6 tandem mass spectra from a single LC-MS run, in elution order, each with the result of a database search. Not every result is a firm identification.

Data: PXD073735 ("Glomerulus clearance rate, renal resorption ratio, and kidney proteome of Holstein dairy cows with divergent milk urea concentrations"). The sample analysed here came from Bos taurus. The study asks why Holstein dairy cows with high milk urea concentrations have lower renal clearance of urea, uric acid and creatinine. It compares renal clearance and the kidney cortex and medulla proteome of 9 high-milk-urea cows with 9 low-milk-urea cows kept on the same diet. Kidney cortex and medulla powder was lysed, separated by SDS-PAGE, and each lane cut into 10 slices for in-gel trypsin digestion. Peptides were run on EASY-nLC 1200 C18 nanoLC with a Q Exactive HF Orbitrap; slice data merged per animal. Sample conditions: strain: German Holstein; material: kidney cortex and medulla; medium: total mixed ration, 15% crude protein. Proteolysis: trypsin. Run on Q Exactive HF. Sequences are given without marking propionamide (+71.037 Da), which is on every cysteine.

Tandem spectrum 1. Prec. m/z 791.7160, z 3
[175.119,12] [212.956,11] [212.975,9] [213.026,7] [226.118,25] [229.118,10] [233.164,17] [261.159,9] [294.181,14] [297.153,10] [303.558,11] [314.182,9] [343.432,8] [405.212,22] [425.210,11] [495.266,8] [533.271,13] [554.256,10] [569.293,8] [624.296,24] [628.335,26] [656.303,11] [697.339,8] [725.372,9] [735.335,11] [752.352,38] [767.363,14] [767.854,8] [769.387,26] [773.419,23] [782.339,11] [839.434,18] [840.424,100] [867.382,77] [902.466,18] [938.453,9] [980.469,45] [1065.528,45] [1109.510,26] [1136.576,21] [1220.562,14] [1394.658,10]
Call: FLQ[Deamidated]EHLAPQAQEIDQSNEFK [90%]
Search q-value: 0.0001; Organism: Bos taurus; Precursor neutral mass: 2372.126 Da
Peak annotations: b7 = 840.424 | y7 = 867.382 | b9 = 1065.528 | y8 = 980.469 | y6 = 752.352 | y9 = 1109.510 | b6 = 769.387 | PQ internal = 226.118 | y5 = 624.296 | y3-H2O = 405.212 | b10 = 1136.576 | a2 = 233.164 | y2 = 294.181 | y13^2 = 767.363 | b9^2 = 533.271 | y6-NH3 = 735.335 | b5 = 656.303 | PQAQ internal = 425.210 | PQAQE internal = 554.256 | APQ internal = 297.153 | ID internal = 229.118 | b2 = 261.159 | b12^2 = 697.339

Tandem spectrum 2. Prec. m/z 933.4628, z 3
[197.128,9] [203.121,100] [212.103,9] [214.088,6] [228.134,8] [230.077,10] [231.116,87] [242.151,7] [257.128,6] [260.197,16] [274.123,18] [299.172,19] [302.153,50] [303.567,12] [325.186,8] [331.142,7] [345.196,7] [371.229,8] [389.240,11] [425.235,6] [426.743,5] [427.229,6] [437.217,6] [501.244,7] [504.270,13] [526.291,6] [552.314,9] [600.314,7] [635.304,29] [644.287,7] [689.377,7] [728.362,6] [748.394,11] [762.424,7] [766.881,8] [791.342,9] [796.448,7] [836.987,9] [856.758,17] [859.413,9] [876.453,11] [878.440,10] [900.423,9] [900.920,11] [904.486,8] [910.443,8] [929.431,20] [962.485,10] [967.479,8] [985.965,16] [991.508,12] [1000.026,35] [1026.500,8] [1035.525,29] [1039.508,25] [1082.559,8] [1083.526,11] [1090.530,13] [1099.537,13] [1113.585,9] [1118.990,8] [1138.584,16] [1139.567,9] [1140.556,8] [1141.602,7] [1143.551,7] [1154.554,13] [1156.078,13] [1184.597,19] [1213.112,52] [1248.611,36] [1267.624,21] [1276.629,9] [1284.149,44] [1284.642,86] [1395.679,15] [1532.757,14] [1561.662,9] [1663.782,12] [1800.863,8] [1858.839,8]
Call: VMAAGGLQVLGHMHQEVYQIMDEIK at M+1 [99%]
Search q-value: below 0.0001; Organism: Bos taurus; Precursor neutral mass: 2797.367 Da (M+1 peak)
Peak annotations: a2 = 203.121 | b2 = 231.116 | y23^2 iso1 = 1284.642 | y21^2 = 1213.112 | b3 = 302.153 | y23^2 = 1284.149 | y22^2 = 1248.611 | y5 = 635.304 | y17^2 = 1035.525 | y8 = 1039.508 | y10 = 1267.624 | y15^2 = 929.431 | y20^2 = 1184.597 | GLQ internal = 299.172 | MAA internal = 274.123 | y16^2 = 985.965 | y2 = 260.197 | y9 = 1138.584 | y11 = 1395.679 | y12 = 1532.757 | y18-H2O^2 = 1090.530 | y4 = 504.270 | y19^2 = 1156.078 | y18^2 = 1099.537 | y13 = 1663.782 | y3 = 389.240 | y6 = 748.394 | y7 = 876.453 | y14^2 = 900.920 | y7-NH3 = 859.413 | QV internal = 228.134 | y3-H2O = 371.229 | y17-H2O^2 = 1026.500 | y14 = 1800.863 | y12^2 = 766.881 | b7 = 600.314 | LQ internal = 242.151 | MAAG internal = 331.142 | b8 = 728.362

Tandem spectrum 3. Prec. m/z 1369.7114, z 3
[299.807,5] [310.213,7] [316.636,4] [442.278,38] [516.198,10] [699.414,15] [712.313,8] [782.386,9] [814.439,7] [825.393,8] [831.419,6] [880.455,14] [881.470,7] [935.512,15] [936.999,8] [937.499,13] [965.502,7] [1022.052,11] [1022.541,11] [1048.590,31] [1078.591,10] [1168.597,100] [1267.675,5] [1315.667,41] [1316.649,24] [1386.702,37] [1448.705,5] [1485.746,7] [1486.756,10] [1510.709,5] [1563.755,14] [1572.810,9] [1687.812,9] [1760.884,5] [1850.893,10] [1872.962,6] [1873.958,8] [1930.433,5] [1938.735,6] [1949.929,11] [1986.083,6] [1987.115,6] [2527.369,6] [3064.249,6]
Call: LPVQGFGHLVPSSEDPVILGIVYDSVAFPEQDGSLPGLR at M+2 [85%]; something else [15%]
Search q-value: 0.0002; Organism: Bos taurus; Precursor neutral mass: 4106.112 Da (M+2 peak)
Peak annotations: y11 = 1168.597 | y12 = 1315.667 | y4 = 442.278 | y13 = 1386.702 | b10 = 1048.590 | y7 = 699.414 | b17^2 = 880.455 | b18^2 iso1 = 937.499 | b20^2 = 1022.052 | b21^2 = 1078.591 | y17 = 1850.893 | y16 = 1687.812 | y15 = 1572.810 | b15^2 = 782.386 | b18^2 = 936.999 | b3 = 310.213 | y8 = 814.439 | b19 = 1986.083

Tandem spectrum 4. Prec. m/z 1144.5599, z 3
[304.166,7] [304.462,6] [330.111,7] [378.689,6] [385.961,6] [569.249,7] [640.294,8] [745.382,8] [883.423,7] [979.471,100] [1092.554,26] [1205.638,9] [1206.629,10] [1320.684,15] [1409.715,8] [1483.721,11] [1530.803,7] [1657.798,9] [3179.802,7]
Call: GFDPVSTVVHELTFQAM[Oxidation]AYDLLPIENDTYK at M+2 [55%]; something else [45%]
Precursor neutral mass: 3430.658 Da (M+2 peak)
Peak annotations: y8 = 979.471 | y9 = 1092.554 | y11 = 1320.684 | y12 = 1483.721 | y10 = 1205.638 | b15 = 1657.798 | y5 = 640.294

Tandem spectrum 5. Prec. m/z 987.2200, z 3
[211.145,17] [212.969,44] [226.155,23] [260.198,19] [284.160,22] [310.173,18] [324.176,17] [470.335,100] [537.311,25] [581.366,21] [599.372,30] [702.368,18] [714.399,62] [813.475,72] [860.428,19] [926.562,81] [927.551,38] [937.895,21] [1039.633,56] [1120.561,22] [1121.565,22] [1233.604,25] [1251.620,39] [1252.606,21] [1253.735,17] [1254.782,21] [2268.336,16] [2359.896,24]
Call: ALVGTFMSALEMPGVSLTLLLVDEPLLK at M+2 [90%]
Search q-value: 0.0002; Organism: Bos taurus; Precursor neutral mass: 2958.638 Da (M+2 peak)
Peak annotations: y4 = 470.335 | y8 = 926.562 | y7 = 813.475 | y6 = 714.399 | y9 = 1039.633 | b12 = 1251.620 | y5 = 599.372 | b12-H2O = 1233.604 | b11 iso1 = 1121.565 | b11 = 1120.561 | y5-H2O = 581.366 | y2 = 260.198 | b9-H2O = 860.428 | b7-H2O = 702.368 | PL internal = 211.145

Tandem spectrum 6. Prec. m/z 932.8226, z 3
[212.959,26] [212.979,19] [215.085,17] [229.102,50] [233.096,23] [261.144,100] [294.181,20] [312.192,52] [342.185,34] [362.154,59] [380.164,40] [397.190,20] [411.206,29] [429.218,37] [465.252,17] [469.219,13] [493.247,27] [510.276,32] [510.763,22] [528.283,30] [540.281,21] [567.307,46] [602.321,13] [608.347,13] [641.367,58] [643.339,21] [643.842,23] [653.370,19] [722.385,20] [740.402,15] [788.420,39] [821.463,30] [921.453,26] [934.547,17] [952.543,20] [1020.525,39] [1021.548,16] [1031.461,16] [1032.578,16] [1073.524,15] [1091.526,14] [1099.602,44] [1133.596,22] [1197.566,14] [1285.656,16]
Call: MTFLPTMVVLSTMMLPLTPMLSVLE at M+1 [90%]
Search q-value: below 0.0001; Precursor neutral mass: 2795.446 Da (M+1 peak)
Peak annotations: y2 = 261.144 | b3-H2O = 362.154 | PTMVVL internal = 641.367 | LPT internal = 312.192 | y10 = 1099.602 | b3 = 380.164 | b9 = 1020.525 | y7 = 788.420 | PTMV internal = 429.218 | MLP internal = 342.185 | PTMVV internal = 528.283 | b4 = 493.247 | b8 = 921.453 | b2 = 233.096 | b10 = 1133.596 | PLTPM internal = 540.281 | LPT-H2O internal = 294.181 | PLTPML internal = 653.370 | a4 = 465.252 | b2-H2O = 215.085